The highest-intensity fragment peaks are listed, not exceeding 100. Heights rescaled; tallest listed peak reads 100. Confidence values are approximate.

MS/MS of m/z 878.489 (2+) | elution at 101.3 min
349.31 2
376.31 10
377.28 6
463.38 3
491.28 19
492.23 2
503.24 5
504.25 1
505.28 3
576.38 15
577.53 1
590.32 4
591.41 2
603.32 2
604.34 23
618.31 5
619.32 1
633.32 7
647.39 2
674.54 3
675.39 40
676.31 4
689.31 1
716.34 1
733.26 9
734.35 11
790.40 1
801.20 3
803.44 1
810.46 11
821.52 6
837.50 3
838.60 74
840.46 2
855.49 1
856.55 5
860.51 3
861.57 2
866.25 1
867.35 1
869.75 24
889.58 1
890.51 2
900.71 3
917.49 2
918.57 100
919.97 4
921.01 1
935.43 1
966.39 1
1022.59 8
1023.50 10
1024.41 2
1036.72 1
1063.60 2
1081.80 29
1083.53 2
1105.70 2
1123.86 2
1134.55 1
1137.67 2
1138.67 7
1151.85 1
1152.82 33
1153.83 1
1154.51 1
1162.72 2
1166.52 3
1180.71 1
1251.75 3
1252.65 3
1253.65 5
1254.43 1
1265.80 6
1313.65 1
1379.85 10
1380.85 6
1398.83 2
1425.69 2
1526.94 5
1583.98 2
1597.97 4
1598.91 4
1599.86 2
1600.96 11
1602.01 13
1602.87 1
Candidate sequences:
#1 (+229.16)-M(+15.99)NIVTYVGQEK(+229.16) (highly likely, 90%)
Calculated mass: 1754.9643 Da | Intensity explained: 33% | Bonds covered: 5 of 10 | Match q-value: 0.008 | Observed mass: 1754.963 Da | Residues whose order the peaks leave open: V4-Q9
Assigned peaks:
376.31,y1
505.28,y2
1152.82,y8
1265.80,y9
1379.85,y10
377.28,b1
491.28,b2
604.34,b3
1251.75,b9
349.31,a1
463.38,a2
576.38,a3
675.39,a4
869.75,prec-H2O²⁺
492.23,b2 M+1
1153.83,y8 M+1
1252.65,b9 M+1

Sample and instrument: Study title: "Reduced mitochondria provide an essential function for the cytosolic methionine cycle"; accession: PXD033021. The analysed material came from Paratrimastix pyriformis. Sample conditions: material: cells; tmt channels: differential centrifugation subcellular fractions (LOPIT). enzyme=trypsin. For these measurements the instrument was Orbitrap Fusion and fragmentation was done by CID. MS2 resolution: low (0.5 m/z tolerance).